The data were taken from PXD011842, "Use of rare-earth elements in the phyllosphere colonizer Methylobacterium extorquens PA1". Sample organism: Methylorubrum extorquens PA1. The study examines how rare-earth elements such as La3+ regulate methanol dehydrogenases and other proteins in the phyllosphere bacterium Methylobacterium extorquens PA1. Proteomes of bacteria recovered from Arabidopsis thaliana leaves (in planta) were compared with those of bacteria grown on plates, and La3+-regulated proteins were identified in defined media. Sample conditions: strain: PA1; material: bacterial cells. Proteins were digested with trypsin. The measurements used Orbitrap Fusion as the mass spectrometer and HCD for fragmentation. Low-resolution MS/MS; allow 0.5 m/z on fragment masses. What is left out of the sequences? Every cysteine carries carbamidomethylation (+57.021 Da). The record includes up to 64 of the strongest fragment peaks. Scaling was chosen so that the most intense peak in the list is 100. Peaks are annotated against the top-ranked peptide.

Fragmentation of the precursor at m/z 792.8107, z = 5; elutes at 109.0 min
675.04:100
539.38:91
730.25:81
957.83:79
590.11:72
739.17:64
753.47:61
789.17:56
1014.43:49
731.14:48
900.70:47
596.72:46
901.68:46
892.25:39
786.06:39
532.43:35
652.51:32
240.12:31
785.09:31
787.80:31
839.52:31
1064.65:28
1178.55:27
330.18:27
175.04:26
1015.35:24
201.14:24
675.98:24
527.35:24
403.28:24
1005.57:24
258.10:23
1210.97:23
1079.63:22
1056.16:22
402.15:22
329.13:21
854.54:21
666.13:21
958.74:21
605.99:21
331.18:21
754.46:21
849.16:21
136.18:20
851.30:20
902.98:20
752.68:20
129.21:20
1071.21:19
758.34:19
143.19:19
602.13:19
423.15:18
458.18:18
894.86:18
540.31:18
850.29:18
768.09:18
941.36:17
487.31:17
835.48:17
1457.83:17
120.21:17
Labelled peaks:
- y1 +R, 175.04
- y4 +AGV, 402.15
- y6 +IH, 652.51
- y7 +T, 753.47
- y8 +F, 900.70
- y10++ +DY, 590.11
- y12++ +GI, 675.04
- y13++ +Q, 739.17
- y16++ +QAE, 902.98
- b4, 329.13
- b11++, 605.99
- b17++, 957.83
- b18++ +I, 1014.43
- b21+++ +EQA, 786.06
- b10-NH3, 1064.65
- a2, 129.21
- y5 or b6, 539.38
- y10 or b21++, 1178.55
- b32+++ or b11, 1210.97
- F immonium, 120.21
- Y immonium, 136.18
- y7 isotope, 754.46
Top hit: VGGDPLKLDWEVFKDTLIEQAEQGIDYFTIHAGVR, near certain, 99%
Chemical formula: C181H275N45O55
Error: +1.7 ppm
Explained intensity: 45%
Bond coverage: 14 of 34
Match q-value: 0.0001
Source protein: Phosphomethylpyrimidine synthase (thiC, A0AAX3WLL3)
Protein positions: 287-321
Taxon: Methylorubrum extorquens
Neutral mass: 3959.017 Da
Residues whose order the peaks leave open: V1-D4, P5-E11, V12-L17, Q20-A21, G24-I25, D26-Y27, I30-H31, A32-V34